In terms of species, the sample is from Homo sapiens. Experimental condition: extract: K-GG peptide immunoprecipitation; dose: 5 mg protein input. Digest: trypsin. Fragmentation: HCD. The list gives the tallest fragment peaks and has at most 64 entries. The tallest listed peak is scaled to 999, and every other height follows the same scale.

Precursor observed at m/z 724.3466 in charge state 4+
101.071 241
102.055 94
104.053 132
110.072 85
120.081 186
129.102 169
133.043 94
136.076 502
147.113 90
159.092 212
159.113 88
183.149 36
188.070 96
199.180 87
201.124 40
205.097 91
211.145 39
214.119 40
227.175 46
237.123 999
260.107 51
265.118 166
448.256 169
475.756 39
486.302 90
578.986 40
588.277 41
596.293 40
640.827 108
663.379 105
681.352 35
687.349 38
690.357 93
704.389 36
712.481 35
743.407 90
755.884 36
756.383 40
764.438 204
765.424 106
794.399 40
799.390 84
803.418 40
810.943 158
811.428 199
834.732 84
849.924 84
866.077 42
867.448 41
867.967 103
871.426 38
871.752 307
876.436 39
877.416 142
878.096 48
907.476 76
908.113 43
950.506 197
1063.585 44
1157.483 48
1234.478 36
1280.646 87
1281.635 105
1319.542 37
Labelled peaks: 147.113: y1; 448.256: y4; 663.379: y6; 764.438: y7; 950.506: y8; 475.756: y8²⁺; 1063.585: y9; 1280.646: y11; 640.827: y11²⁺; 690.357: y12²⁺; 755.884: y13²⁺; 799.390: y14²⁺; 849.924: y15²⁺; 834.732: y21³⁺; 877.416: y22³⁺; 265.118: b2; 129.102: y1-H2O; 681.352: y12-H2O²⁺; 237.123: a2; 205.097: int. FG; 101.071: imm(Q); 102.055: imm(E); 104.053: imm(M); 110.072: imm(H); 120.081: imm(F); 133.043: imm(C(cam)); 136.076: imm(Y); 159.092: imm(W); 756.383: y13²⁺ M+1
Interpretation: TYQEFNHYLTSMVGC[+57.0215]LWTSKPFGK (confidence 99%)
PTMs: carbamidomethylation on C15 | Chemical formula: C133H192N32O37S2 | Monoisotopic mass: 2893.3568 Da | Error: +0.2 ppm | Intensity explained: 65% | Precursor neutral mass: 2893.357 Da | Order taken from the database: T1-Y2, E4-L9, G14-C15, S19-K20, P21-G23